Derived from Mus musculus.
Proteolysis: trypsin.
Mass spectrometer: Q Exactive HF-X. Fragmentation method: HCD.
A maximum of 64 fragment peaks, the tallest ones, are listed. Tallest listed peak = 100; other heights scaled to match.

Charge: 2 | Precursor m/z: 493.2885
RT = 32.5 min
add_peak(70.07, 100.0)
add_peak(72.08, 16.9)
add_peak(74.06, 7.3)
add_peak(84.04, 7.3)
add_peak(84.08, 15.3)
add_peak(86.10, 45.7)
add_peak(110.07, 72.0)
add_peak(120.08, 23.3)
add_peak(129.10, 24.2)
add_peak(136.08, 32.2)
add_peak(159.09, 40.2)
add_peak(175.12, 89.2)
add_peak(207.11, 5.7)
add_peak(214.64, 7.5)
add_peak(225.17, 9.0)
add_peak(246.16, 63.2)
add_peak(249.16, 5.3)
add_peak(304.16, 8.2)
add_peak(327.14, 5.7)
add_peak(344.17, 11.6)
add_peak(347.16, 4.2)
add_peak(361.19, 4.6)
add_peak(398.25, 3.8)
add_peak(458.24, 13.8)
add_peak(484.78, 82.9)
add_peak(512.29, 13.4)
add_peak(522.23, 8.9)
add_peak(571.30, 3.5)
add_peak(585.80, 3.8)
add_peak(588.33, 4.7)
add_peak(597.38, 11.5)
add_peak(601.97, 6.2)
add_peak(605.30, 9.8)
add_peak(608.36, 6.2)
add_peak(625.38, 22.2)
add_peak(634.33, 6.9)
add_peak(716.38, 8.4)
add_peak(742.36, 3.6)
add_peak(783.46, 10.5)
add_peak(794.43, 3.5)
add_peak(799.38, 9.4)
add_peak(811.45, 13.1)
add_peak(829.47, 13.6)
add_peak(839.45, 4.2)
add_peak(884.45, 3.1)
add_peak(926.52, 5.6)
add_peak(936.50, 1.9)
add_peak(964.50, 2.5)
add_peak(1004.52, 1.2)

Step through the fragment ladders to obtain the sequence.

Precursor record: m/z 493.2885 | charge 2+ | neutral mass 984.562 Da.

With water plus a proton (19.018) as the starting point, the y ladder from the C-terminus reads:
y1 175.12: +156.10 = R
y2 361.19: +186.07 = W
y4 588.33: +227.14 = a mass that would fit A + R, or L/I + N, or Q + V
y5 716.38: +128.05 = Q
y6 829.47: +113.09 = L/I
MH+ minus the last y ion: 156.10 = R

From a start of one proton (1.007), the b ions read from the N-terminal end:
b(n) 398.25: +397.24 = a gap of unknown composition
b(n) 512.29: +114.04 = N
b(n) 625.38: +113.09 = L/I
b(n) 811.45: +186.07 = W
MH+ less water exceeds the last b ion by 156.11, corresponding to R

So the match is RLQNLWR, and its mass works out to 984.562 Da. These steps cannot tell L from I.

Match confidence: 99%
Fragment matches: 175.12: y1 | 361.19: y2 | 588.33: y4 | 716.38: y5 | 829.47: y6 | 398.25: b3 | 512.29: b4 | 625.38: b5 | 811.45: b6 | 344.17: y2-NH3 | 571.30: y4-NH3 | 608.36: b5-NH3 | 794.43: b6-NH3 | 597.38: a5 | 783.46: a6 | 484.78: precursor-NH3 2+ | 84.04: Q-NH3 immonium | 86.10: L/I immonium | 159.09: W immonium
Further peaks fit a co-eluting peptide: APGPRPLSAGMHGHFPDAR (4+), giving 246.16: y2 | 458.24: y4 | 605.30: y5 | 742.36: y6 | 799.38: y7